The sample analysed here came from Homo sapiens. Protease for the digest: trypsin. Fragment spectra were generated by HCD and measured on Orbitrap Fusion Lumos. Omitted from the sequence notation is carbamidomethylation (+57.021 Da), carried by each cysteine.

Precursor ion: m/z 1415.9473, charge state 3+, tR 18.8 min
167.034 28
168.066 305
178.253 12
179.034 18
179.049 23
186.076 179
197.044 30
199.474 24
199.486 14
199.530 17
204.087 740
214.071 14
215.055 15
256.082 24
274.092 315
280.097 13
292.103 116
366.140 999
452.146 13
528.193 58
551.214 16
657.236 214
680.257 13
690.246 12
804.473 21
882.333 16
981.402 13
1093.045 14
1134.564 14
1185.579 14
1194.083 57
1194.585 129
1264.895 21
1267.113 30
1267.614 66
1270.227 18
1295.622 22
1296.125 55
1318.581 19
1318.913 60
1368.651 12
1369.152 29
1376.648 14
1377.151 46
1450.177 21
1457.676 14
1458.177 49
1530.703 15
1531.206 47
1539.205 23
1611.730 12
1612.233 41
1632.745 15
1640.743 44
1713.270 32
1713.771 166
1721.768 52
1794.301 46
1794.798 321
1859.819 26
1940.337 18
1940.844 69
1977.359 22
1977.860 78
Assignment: no reliable match
Precursor neutral mass: 4244.820 Da